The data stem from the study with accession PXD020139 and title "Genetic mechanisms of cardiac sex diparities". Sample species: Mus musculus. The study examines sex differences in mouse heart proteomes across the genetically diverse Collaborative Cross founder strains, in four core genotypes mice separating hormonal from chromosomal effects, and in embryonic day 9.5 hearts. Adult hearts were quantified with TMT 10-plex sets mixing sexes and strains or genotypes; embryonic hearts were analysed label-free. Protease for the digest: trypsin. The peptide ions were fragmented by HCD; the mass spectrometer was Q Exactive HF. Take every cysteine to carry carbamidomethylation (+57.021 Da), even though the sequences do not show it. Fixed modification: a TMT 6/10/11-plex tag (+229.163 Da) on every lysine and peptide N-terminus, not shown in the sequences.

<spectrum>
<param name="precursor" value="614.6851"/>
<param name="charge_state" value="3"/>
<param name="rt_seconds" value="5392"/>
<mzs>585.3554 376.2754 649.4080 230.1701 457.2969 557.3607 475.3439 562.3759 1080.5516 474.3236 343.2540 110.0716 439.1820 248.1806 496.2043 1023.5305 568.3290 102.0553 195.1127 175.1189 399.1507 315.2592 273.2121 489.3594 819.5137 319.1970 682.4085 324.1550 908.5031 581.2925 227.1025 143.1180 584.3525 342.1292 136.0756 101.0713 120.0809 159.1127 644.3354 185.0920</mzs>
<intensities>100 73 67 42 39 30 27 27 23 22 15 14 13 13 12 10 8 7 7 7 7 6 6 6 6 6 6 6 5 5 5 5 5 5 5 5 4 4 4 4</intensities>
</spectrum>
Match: LNQPPEDGISSVK - 99%
Modified residues: only the fixed ones
Chemical formula: C75[13C]8H138N18[15N]2O26
Monoisotopic mass: 1841.0300 Da
Mass error: +1.9 ppm
Intensity explained: 83%
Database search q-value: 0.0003
Protein: Mitotic checkpoint protein BUB3 (Bub3, Q9WVA3)
Fragment annotation:
mz,ion
101.0713,immonium Q
102.0553,immonium E
195.1127,int(PP)
227.1025,int(PE)
230.1701,cleaved tag
315.2592,a1
324.1550,int(PPE)
342.1292,int(PED)
343.2540,b1
376.2754,y1
399.1507,int(PEDG)
439.1820,int(PPED)
457.2969,b2
475.3439,y2
496.2043,int(PPEDG)
557.3607,a3
562.3759,y3
568.3290,b3-NH3
585.3554,b3
649.4080,y4
682.4085,b4
819.5137,y6
908.5031,b6
1023.5305,b7
1080.5516,b8